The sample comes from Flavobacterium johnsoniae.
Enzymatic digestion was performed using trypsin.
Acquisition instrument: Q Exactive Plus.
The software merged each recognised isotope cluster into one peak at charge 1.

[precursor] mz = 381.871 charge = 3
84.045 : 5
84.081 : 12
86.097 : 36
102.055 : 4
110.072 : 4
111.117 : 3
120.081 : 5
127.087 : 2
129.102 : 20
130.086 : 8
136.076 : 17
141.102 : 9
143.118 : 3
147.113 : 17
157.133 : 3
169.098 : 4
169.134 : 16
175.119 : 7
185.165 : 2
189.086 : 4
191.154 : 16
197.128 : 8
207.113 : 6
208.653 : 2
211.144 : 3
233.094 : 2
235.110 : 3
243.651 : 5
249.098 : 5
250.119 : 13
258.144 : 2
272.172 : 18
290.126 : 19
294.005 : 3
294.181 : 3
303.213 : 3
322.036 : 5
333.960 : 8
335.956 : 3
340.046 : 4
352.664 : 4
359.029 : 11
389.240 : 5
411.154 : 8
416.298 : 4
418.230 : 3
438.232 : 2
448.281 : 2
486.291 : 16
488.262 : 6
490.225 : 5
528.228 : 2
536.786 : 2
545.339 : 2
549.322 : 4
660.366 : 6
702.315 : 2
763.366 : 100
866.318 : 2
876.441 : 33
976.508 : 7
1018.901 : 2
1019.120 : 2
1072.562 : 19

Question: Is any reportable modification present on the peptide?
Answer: Yes. Modification(s): deamidation on N6.

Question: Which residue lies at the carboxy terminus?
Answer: R = arginine.

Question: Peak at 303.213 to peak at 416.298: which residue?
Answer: The gap is 113.085, which matches leucine or isoleucine (L/I), residue mass 113.084.

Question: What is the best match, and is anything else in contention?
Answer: APVSEN[Deamidated]ELKR
How sure: 0.99
Also possible: none close

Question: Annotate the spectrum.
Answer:
ion	m/z
y1	175.119
y2	303.213
y3	416.298
y3++	208.653
y4	545.339
y5	660.366
y7	876.441
y8++	488.262
y9	1072.562
y9++	536.786
b2	169.098
a2	141.102
internal PVSEN[Deamidated]	528.228
imm(E-H2O)	84.045
imm(K-NH3)	84.081
imm(L/I)	86.097
imm(E)	102.055